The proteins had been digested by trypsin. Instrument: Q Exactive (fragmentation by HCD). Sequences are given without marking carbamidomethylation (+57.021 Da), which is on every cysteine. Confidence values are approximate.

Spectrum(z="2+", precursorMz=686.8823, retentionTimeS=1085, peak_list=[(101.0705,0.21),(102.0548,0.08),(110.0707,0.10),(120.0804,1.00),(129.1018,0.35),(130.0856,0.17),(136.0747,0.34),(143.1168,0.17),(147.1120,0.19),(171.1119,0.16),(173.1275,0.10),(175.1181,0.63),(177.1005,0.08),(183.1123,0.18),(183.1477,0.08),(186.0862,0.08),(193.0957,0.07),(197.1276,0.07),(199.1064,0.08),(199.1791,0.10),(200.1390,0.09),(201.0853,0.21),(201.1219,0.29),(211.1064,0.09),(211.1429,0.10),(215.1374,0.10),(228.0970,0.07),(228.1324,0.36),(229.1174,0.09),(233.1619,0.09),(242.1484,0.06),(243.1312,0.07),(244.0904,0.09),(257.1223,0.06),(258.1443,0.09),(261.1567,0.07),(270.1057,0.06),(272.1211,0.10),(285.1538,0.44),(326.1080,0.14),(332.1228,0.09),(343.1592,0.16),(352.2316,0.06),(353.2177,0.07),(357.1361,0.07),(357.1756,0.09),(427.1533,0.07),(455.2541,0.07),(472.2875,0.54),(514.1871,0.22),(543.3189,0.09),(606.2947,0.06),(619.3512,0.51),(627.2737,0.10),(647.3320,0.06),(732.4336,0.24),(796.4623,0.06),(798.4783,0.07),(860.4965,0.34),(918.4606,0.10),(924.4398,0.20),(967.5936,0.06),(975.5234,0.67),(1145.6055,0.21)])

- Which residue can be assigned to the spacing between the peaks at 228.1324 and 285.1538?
  The difference is 57.0214, which corresponds to glycine (G), residue mass 57.0215.

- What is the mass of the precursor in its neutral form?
  1371.750 Da. Working: subtract the proton mass 1.00728 from the m/z, then multiply by 2.

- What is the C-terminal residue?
  Arginine [R].

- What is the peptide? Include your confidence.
  LNGIDQLFPTVR - 0.99

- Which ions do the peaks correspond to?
  101.0705: immonium Q; 120.0804: immonium F; 143.1168: internal-GI-28; 171.1119: internal-GI; 173.1275: internal-TV-28; 175.1181: y1; 183.1123: internal-TV-18; 199.1064: internal-PT; 200.1390: a2; 201.1219: internal-TV; 211.1064: b2-17; 228.1324: b2; 229.1174: internal-ID; 233.1619: internal-LF-28; 242.1484: internal-QL; 244.0904: internal-DQ; 261.1567: internal-LF; 285.1538: b3; 357.1756: internal-IDQ; 455.2541: y4-17; 472.2875: y4; 619.3512: y5; 732.4336: y6; 860.4965: y7; 975.5234: y8; 1145.6055: y10

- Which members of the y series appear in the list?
  y1, y4, y5, y6, y7, y8 and y10.

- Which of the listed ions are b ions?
  b2 and b3.

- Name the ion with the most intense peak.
  What appears at m/z 120.0804 is immonium F, namely the immonium ion of phenylalanine.

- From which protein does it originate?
  EGF-like domain-containing protein (DDB_G0279485, Q54WR3, Dictyostelium discoideum), residues 158 to 169.